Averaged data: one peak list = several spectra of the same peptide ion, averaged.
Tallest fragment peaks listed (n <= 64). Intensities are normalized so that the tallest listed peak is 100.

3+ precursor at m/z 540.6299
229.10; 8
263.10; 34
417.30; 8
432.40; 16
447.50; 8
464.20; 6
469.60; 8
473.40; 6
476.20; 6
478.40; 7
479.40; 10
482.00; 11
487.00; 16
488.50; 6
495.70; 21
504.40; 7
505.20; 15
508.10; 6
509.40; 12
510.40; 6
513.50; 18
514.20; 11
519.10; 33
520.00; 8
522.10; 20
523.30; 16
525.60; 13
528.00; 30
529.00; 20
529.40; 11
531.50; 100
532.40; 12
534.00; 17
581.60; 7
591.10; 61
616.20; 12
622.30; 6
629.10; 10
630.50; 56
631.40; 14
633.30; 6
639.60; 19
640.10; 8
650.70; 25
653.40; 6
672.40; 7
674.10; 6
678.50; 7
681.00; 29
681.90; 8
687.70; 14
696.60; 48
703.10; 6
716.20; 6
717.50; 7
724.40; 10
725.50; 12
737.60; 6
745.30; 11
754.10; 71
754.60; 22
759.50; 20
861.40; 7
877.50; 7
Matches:
1. IDNPHGNLEVVTALK, firm, 99%
Modified residues: none; Chemical formula: C71H118N20O23; Calculated monoisotopic mass: 1618.8679 Da; Bonds covered: 10 of 14; Protein match: U3 small nucleolar RNA-associated protein 17 (utp17, O13878)
Assigned peaks:
229.10 → b2+
432.40 → y4+
487.00 → b9-H2O++
495.70 → b9++
513.50 → y5-H2O+ or y10-H2O++
531.50 → y5+
532.40 → y5+ isotope
591.10 → y11++
630.50 → y6+
631.40 → y6+ isotope
639.60 → y12++
681.00 → b13++
696.60 → y13++
737.60 → b14++
754.10 → y14++
759.50 → y7+
861.40 → b8+

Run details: Species sampled: Schizosaccharomyces pombe. Acquired with CID fragmentation. Low-resolution MS/MS; allow 0.5 m/z on fragment masses.